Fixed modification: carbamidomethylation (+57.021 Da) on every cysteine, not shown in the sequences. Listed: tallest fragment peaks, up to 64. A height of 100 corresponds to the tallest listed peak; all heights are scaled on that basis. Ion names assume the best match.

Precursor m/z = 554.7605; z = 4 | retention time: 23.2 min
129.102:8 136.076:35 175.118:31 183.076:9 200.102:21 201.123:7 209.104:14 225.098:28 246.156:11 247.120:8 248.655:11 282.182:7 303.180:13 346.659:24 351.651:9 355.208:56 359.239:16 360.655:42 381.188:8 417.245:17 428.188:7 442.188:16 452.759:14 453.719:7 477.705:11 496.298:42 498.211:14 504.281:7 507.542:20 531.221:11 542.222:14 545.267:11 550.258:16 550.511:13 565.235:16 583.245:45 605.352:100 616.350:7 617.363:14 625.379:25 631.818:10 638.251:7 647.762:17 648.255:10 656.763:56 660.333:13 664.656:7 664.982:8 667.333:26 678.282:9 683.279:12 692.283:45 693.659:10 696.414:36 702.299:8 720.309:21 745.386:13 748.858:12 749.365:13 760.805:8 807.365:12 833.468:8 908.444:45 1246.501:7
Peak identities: -
Sequence: unidentified
Observed mass: 2215.013 Da

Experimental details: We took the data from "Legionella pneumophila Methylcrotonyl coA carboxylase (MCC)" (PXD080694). Species in the dataset: Legionella pneumophila subsp. pneumophila and Legionella pneumophila subsp. pneumophila str. Philadelphia 1. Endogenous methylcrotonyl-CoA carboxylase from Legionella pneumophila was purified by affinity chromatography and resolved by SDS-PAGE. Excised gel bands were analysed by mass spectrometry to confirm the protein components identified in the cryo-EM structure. Sample details: strain: Philadelphia 1 (ATCC 33152); extract: StrepXT affinity purification, SDS-PAGE gel band. The proteins underwent trypsin digestion. MS instrument: Orbitrap Exploris 240.